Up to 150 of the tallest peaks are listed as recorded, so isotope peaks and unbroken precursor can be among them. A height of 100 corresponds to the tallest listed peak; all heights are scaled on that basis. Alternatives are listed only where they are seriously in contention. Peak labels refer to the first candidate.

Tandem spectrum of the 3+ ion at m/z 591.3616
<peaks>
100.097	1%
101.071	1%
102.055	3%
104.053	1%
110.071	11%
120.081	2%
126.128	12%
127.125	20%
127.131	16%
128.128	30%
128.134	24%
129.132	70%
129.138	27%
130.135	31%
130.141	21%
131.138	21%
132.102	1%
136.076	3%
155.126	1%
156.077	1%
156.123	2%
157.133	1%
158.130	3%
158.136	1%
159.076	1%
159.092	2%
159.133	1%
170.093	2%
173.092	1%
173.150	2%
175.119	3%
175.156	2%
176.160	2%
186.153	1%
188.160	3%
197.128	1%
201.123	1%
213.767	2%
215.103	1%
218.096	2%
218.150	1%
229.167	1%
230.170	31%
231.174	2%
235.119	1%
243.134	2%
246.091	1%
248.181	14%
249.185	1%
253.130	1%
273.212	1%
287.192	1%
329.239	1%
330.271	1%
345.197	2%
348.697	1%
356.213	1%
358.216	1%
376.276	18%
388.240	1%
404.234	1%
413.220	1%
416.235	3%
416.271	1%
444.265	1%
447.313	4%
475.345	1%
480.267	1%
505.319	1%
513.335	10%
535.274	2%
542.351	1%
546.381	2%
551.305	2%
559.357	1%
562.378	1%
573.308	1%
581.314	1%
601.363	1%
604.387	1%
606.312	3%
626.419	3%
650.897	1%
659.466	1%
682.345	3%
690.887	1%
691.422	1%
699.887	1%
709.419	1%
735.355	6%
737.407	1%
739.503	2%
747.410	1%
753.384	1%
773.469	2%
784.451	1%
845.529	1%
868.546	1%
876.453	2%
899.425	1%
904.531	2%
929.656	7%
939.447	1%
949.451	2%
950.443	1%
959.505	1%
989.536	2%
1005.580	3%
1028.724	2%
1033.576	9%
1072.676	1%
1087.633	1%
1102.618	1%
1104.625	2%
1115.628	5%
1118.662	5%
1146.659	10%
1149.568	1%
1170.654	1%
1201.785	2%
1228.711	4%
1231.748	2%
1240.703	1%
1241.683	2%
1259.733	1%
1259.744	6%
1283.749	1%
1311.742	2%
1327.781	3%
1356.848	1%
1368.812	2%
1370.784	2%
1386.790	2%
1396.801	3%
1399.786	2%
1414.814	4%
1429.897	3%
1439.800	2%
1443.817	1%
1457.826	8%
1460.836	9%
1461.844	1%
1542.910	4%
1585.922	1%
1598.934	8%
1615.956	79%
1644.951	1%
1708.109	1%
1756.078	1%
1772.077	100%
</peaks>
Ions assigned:
376.28: y1+
513.34: y2+
626.42: y3+
739.50: y4+
868.55: y5+
1356.85: y7+
287.19: b1+
416.24: b2+
904.53: b4+
1033.58: b5+
1146.66: b6+
1259.74: b7+
1396.80: b8+
388.24: a2+
1005.58: a5+
1118.66: a6+
1231.75: a7+
1368.81: a8+
1772.08: precursor+
102.06: immonium E
104.05: immonium M
110.07: immonium H
230.17: tag ion
126.13: reporter
127.13: reporter
127.13: reporter
128.13: reporter
128.13: reporter
129.13: reporter
129.14: reporter
130.14: reporter
130.14: reporter
131.14: reporter
231.17: tag ion M+1
Best match: (tmt)-GEMK(tmt)ELLHK(tmt)
Match probability: 99%
Could also be: none found
PTMs: a TMT 6/10/11-plex tag on the N-terminus, a TMT 6/10/11-plex tag on K4 and a TMT 6/10/11-plex tag on K9; Molecular formula: C71[13C]12H141N16[15N]3O20S; Calculated monoisotopic mass: 1771.0635 Da; Precursor mass error: -0.3 ppm; Share of listed intensity explained: 63%; Bond coverage: 7 of 8; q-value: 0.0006; Species: Homo sapiens; Neutral mass: 1771.063 Da; Residues whose order the peaks leave open: M3-K4

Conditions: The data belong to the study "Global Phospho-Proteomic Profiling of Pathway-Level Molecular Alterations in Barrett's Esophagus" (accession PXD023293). The sample was taken from Homo sapiens. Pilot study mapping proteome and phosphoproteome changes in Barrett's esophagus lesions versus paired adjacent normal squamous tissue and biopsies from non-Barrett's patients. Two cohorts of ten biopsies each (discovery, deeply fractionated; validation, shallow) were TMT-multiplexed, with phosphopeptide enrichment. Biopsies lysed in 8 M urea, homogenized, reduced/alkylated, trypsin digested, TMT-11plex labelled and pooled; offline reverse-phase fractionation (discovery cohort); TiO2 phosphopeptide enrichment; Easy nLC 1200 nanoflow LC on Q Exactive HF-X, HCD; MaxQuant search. Experimental condition: material: esophageal biopsy; multiplexed: Barrett's esophagus, paired adjacent normal and non-Barrett's control biopsies. Digestion was done with trypsin. Spectra from Q Exactive HF-X. Note that fragments of known charge are reported as if singly charged.